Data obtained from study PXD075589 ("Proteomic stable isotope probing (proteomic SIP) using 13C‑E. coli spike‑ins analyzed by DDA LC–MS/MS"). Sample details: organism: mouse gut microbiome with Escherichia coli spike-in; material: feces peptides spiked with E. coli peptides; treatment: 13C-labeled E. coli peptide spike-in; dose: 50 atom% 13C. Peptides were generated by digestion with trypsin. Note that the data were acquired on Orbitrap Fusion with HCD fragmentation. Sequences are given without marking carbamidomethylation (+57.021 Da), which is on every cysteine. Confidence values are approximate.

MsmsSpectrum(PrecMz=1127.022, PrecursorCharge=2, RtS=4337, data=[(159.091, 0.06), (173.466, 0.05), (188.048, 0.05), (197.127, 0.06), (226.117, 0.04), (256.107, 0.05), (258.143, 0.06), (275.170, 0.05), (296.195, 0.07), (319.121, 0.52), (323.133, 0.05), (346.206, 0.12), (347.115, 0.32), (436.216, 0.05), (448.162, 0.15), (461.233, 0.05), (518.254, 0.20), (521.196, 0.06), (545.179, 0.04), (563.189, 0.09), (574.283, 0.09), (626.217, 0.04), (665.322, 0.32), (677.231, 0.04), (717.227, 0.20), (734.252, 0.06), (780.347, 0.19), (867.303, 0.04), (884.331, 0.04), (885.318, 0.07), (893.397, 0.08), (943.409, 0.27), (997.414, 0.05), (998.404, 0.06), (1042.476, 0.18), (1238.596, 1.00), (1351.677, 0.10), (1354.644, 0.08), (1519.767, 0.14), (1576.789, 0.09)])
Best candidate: CWTDNGPALPVVYDFGDAQK [70%] / CWTDNGPAIPVVYDFGDAQK [25%]
Leucine and isoleucine cannot be told apart here.
Measured neutral mass: 2252.029 Da
Assigned peaks under the best match: Imm-W 159.091 | internal PV 197.127 | internal GPA 226.117 | y2-NH3 258.143 | y2 275.170 | internal PVV 296.195 | a2 319.121 | y3 346.206 | b2 347.115 | b3 448.162 | y4 461.233 | y5 518.254 | b4-H2O 545.179 | b4 563.189 | internal PVVYD 574.283 | y6 665.322 | b5 677.231 | b6-NH3 717.227 | b6 734.252 | y7 780.347 | b8-H2O 884.331 | b8-NH3 885.318 | y8 943.409 | b9-H2O 997.414 | b9-NH3 998.404 | y9 1042.476 | y11 1238.596 | y12 1351.677 | y14 1519.767 | y15 1576.789